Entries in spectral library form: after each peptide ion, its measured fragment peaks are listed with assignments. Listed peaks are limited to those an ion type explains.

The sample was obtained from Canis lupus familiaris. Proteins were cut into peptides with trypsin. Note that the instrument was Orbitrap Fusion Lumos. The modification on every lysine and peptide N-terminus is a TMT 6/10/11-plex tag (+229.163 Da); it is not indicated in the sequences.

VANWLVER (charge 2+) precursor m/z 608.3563
* 159.092 -> 0.190 = imm(W)
* 175.119 -> 0.679 = y1
* 230.170 -> 1.000 = cleaved tag
* 301.244 -> 0.367 = a1
* 329.238 -> 0.487 = b1
* 514.319 -> 0.406 = b3
* 599.347 -> 0.217 = p-H2O²⁺
* 672.404 -> 0.217 = a4
* 700.399 -> 0.743 = b4
* 813.484 -> 0.778 = b5
* 887.476 -> 0.315 = y7
* 1041.587 -> 0.187 = b7
Match probability: 90%

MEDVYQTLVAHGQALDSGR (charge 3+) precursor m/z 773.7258
* 110.071 -> 0.287 = imm(H)
* 136.075 -> 0.362 = imm(Y)
* 158.092 -> 0.110 = y1-NH3
* 186.087 -> 0.070 = internal GQ
* 195.087 -> 0.077 = internal HG
* 209.103 -> 0.124 = internal AH
* 230.170 -> 0.224 = cleaved tag
* 292.129 -> 0.080 = internal YQ
* 319.172 -> 0.686 = y3
* 470.734 -> 0.160 = y9²⁺
* 506.252 -> 0.081 = y10²⁺
* 605.281 -> 0.664 = b3
* 618.323 -> 0.126 = y6
* 704.349 -> 1.000 = b4
* 746.380 -> 0.139 = y7
* 803.402 -> 0.770 = y8
* 839.417 -> 0.082 = a5
* 867.414 -> 0.696 = b5
* 940.459 -> 0.547 = y9
* 995.471 -> 0.349 = b6
* 1011.497 -> 0.567 = y10
* 1078.510 -> 0.635 = b7-H2O
* 1096.518 -> 0.228 = b7
* 1110.563 -> 0.178 = y11
* 1191.583 -> 0.104 = b8-H2O
* 1209.607 -> 0.114 = b8
* 1223.651 -> 0.089 = y12
* 1308.676 -> 0.091 = b9
* 1324.691 -> 0.127 = y13
Match probability: 99%

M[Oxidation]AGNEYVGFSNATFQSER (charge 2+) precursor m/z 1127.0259
* 175.119 -> 0.273 = y1
* 230.170 -> 0.642 = cleaved tag
* 384.245 -> 0.178 = b2-CH4SO
* 441.267 -> 0.227 = b3-CH4SO
* 555.308 -> 0.269 = b4-CH4SO
* 666.324 -> 0.244 = y5
* 684.350 -> 0.430 = b5-CH4SO
* 748.349 -> 0.259 = b5
* 838.406 -> 0.166 = y7
* 847.417 -> 0.605 = b6-CH4SO
* 911.410 -> 0.203 = b6
* 946.482 -> 0.369 = b7-CH4SO
* 1039.485 -> 0.224 = y9
* 1150.571 -> 0.240 = b9-CH4SO
* 1243.572 -> 1.000 = y11
* 1342.642 -> 0.356 = y12
* 1505.701 -> 0.392 = y13
* 1805.806 -> 0.180 = y16
* 1876.837 -> 0.258 = y17
Match probability: 99%

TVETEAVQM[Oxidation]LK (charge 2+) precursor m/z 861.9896
* 230.170 -> 0.592 = cleaved tag
* 303.223 -> 0.078 = a1
* 331.218 -> 0.162 = b1
* 376.275 -> 0.252 = y1
* 430.284 -> 0.067 = b2
* 489.360 -> 0.135 = y2
* 559.330 -> 0.252 = b3
* 572.397 -> 0.142 = y3-CH4SO
* 660.383 -> 0.077 = b4
* 700.456 -> 0.110 = y4-CH4SO
* 789.421 -> 0.274 = b5
* 799.520 -> 0.081 = y5-CH4SO
* 829.990 -> 1.000 = p-CH4SO²⁺
* 870.562 -> 0.136 = y6-CH4SO
* 959.526 -> 0.243 = b7
* 1087.580 -> 0.144 = b8
* 1100.649 -> 0.080 = y8-CH4SO
* 1229.700 -> 0.150 = y9-CH4SO
Match probability: 99%

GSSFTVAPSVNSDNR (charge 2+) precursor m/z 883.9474
* 175.118 -> 0.227 = y1
* 230.170 -> 0.655 = cleaved tag
* 272.134 -> 0.354 = y2-NH3
* 287.192 -> 0.169 = b1
* 289.162 -> 1.000 = y2
* 346.228 -> 0.120 = a2
* 374.224 -> 0.179 = b2
* 461.255 -> 0.288 = b3
* 580.330 -> 0.210 = a4
* 608.324 -> 0.291 = b4
* 691.362 -> 0.131 = b5-H2O
* 709.373 -> 0.715 = b5
* 780.446 -> 0.170 = a6
* 790.434 -> 0.165 = b6-H2O
* 808.439 -> 0.596 = b6
* 879.479 -> 0.882 = b7
* 888.416 -> 0.521 = y8
* 959.456 -> 0.399 = y9
* 1058.521 -> 0.150 = y10
* 1159.564 -> 0.198 = y11
Match probability: 99%

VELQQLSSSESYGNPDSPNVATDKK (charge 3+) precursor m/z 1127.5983
* 213.088 -> 0.138 = internal PD
* 230.170 -> 1.000 = cleaved tag
* 300.118 -> 0.138 = internal PDS
* 301.244 -> 0.265 = a1
* 329.239 -> 0.252 = b1
* 367.272 -> 0.220 = y2²⁺
* 376.276 -> 0.445 = y1
* 458.282 -> 0.426 = b2
* 571.367 -> 0.410 = b3
* 665.909 -> 0.216 = y8²⁺
* 699.424 -> 0.323 = b4
* 733.535 -> 0.398 = y2
* 827.484 -> 0.679 = b5
* 940.568 -> 0.225 = b6
* 949.605 -> 0.221 = y4
* 1020.650 -> 0.319 = y5
* 1027.608 -> 0.172 = b7
* 1114.634 -> 0.156 = b8
* 1183.645 -> 0.138 = b9-H2O
* 1201.661 -> 0.186 = b9
* 1330.816 -> 0.247 = y8
* 1417.846 -> 0.444 = y9
* 1629.925 -> 0.253 = y11
Match probability: 99%